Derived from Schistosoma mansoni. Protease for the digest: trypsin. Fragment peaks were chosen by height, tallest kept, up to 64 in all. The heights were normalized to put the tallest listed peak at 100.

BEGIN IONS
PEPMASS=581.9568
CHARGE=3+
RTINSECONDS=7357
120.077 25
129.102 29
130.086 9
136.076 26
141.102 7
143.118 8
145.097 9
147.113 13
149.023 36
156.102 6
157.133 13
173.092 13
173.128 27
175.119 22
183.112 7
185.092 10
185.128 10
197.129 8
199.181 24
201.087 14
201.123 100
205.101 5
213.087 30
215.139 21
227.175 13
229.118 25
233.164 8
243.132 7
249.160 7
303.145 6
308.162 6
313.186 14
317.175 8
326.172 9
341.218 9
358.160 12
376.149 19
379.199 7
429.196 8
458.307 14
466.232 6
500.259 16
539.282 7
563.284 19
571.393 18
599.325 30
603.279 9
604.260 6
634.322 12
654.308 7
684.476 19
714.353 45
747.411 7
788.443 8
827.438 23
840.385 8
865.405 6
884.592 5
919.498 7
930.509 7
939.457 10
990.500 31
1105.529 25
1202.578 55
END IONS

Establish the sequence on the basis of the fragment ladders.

Precursor: m/z 581.9568; charge: 3+; neutral mass: 1742.849 Da.

With water plus a proton (19.018) as the starting point, the y ladder from the C-terminus reads:
y1 175.119: +156.101 = R
y ion 500.259: +325.140 = a gap of unknown composition
y ion 599.325: +99.066 = V
y ion 714.353: +115.028 = D
y ion 827.438: +113.085 = L/I
y ion 990.500: +163.062 = Y
y ion 1105.529: +115.029 = D
y ion 1202.578: +97.049 = P
From the last y ion up to MH+: 541.28 = a gap of unknown composition

b ions, from the N-terminus, starting at a proton (1.007):
b2 229.118: +228.111 = possibly D + L/I, or E + V, or M + P
b3 358.160: +129.042 = E
b4 429.196: +71.036 = A

Joining the ladders at b 429.196 and y 1202.578: 113.09 = L/I

Putting the steps together: <gap 228.111>EALPDYLDV<gap 325.140>R. This is not a full sequence. Mass does not tell L from I, so L stands for either.

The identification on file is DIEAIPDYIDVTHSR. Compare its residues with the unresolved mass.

Gap 228.111 -> DI (228.111)
Gap 325.140 -> THS (325.139)
Total: 1742.848 Da calculated, 1742.849 Da from the precursor.

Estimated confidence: 0.99
Assigned peaks:
136.076  Imm-Y
157.133  int AI-CO
173.092  int EA-CO
175.119  y1
185.092  int PD-CO
185.128  int AI
201.087  int EA
201.123  a2
213.087  int PD
215.139  int IE-CO
229.118  b2
243.132  int IE
326.172  int IPD
358.160  b3
376.149  int PDY
429.196  b4
500.259  y4
599.325  y5
604.260  int PDYID
714.353  y6
827.438  y7
990.500  y8
1105.529  y9
1202.578  y10